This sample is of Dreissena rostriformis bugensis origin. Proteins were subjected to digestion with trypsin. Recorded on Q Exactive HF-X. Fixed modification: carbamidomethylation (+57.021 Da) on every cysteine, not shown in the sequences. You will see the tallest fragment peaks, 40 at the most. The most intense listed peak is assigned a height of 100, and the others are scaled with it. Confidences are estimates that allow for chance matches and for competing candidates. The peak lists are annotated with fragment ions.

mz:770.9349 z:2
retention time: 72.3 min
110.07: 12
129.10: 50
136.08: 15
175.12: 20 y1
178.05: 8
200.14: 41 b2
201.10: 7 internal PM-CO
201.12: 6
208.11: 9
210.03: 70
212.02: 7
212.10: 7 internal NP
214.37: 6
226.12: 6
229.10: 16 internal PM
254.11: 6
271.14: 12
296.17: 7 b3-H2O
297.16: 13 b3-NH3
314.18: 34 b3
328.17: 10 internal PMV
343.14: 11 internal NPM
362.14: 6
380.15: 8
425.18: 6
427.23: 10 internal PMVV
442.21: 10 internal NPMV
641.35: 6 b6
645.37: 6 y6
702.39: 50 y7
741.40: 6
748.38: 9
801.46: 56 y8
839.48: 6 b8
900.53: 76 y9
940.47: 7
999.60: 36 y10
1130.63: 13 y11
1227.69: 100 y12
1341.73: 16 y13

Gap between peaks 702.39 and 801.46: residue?
They sit 99.07 apart, and that matches valine (V) (residue mass 99.07).

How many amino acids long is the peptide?
It has 15 residues.

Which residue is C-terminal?
R, that is, arginine.

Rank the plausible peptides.
AKNPMVVVGSAALQR
Confidence: almost certain

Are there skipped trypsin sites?
The missed-cleavage count is 1, with no cut after K2.

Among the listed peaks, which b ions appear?
b2, b3, b6 and b8.

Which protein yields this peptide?
NADH-ubiquinone oxidoreductase 75 kDa subunit, mitochondrial (DPMN_161257, A0A9D4IPI0, Dreissena polymorpha), residues 473 to 487 (other genes whose proteins hold it: 1).